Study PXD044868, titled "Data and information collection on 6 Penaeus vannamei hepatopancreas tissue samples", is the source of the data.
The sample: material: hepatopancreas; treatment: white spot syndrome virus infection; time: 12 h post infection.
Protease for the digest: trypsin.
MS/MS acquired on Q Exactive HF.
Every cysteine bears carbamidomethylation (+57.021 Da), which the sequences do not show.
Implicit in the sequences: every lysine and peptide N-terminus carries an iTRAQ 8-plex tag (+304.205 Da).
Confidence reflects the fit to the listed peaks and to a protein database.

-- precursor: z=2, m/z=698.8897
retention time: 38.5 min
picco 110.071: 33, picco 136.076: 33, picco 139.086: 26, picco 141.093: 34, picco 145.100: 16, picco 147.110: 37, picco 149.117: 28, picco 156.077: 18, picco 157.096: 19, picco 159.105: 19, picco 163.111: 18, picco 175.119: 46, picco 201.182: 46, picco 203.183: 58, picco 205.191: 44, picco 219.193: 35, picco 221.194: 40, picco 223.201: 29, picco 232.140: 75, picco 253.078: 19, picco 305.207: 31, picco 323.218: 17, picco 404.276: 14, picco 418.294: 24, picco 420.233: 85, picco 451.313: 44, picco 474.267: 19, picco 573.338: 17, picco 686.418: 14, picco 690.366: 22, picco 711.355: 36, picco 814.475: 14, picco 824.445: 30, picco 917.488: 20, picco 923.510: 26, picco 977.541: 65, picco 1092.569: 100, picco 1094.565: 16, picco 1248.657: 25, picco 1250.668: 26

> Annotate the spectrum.
- y1 +R, 175.119
- y2 +G, 232.140
- y4 +LE, 474.267
- y5 +V, 573.338
- y6 +I, 686.418
- y7 +Q, 814.475
- y8 +Y, 977.541
- b1 +D, 420.233
- b3 +YQ, 711.355
- b4 +I, 824.445
- b5 +V, 923.510
- imm Y, 136.076

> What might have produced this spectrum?
DYQIVLEGR, very high

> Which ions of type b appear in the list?
b1, b3, b4 and b5.

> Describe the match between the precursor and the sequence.
The m/z should be 698.8905 in theory, so the error is -1.2 ppm.